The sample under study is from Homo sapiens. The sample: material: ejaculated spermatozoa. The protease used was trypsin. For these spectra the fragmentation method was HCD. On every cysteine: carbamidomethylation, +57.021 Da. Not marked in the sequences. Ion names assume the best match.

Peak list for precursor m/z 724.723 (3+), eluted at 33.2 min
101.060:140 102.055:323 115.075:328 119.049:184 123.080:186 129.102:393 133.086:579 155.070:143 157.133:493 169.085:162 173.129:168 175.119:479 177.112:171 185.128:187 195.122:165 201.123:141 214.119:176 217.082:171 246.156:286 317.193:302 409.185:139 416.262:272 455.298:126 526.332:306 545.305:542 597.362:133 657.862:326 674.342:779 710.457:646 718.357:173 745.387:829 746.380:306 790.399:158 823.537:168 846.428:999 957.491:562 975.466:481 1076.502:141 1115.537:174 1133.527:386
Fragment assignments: 102.055 [Imm-E], 157.133 [a2], 173.129 [int(IS-CO)], 175.119 [y1], 185.128 [b2], 201.123 [int(IS)], 214.119 [int(GVG)], 217.082 [int(SE)], 246.156 [y2], 317.193 [y3], 416.262 [y4], 545.305 [y5], 597.362 [b7], 674.342 [y6], 710.457 [b8], 745.387 [y7], 823.537 [b9], 846.428 [y8], 975.466 [y9], 1076.502 [y10], 1115.537 [y11-H2O], 1133.527 [y11]
Assignment: AIAKGVGIISEGTETAEEVAAR
Est. probability: 0.99
Species: Homo sapiens | Order not shown by the fragments: A1-I2, A3-G7, S10-E11